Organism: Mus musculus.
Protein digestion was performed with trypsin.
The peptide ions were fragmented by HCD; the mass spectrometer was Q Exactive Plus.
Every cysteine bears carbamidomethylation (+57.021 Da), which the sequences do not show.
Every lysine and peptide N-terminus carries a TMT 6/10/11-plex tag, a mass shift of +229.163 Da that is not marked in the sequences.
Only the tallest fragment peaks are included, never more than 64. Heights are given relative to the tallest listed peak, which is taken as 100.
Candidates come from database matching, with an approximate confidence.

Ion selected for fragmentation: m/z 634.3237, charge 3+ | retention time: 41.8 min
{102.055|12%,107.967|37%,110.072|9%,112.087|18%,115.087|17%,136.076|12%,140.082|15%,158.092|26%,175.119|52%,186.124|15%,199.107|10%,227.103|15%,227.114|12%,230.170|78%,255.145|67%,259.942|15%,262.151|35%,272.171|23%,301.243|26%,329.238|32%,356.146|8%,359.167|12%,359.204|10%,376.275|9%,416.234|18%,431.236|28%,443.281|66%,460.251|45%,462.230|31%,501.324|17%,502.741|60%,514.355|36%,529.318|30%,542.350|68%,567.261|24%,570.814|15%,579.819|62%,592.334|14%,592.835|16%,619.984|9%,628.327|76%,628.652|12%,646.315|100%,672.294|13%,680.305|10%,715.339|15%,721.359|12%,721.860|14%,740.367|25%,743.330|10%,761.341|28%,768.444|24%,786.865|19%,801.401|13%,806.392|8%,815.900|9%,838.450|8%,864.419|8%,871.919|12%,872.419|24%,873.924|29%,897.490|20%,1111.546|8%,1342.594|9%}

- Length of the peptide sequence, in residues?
  Length: 15 residues.

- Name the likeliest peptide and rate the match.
  VNVPEESRN[Deamidated]GETSPR (confidence 99%)

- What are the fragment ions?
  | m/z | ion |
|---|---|
| 646.315 | y6 |
| 230.170 | whole tag |
| 628.327 | b9^2+ |
| 542.350 | b3 |
| 255.145 | y2-17 |
| 443.281 | b2 |
| 502.741 | y9^2+ |
| 175.119 | y1 |
| 460.251 | y4 |
| 514.355 | a3 |
| 329.238 | b1 |
| 761.341 | y7 |
| 158.092 | y1-17 |
| 301.243 | a1 |
| 567.261 | y10^2+ |
| 768.444 | b5 |
| 272.171 | y2 |
| 897.490 | b6 |
| 786.865 | y14^2+ |
| 112.087 | Imm-R-17 |
| 227.103 | internal PE |
| 570.814 | b8^2+ |
| 721.860 | b11^2+ isotope |
| 359.167 | internal SRN[Deamidated] |
| 628.652 | p-17^3+ |
| 102.055 | Imm-E |
| 721.359 | b11^2+ |
| 743.330 | y7-18 |
| 680.305 | y12^2+ |
| 359.204 | y3 |
| 199.107 | internal PE-28 |
| 1342.594 | y12-17 |
| 806.392 | b13-18^2+ |
| 356.146 | internal PEE |

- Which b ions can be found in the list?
  b1, b2, b3, b5, b6, b8, b9 and b11.

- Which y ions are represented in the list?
  y1, y2, y3, y4, y6, y7, y9, y10, y12 and y14.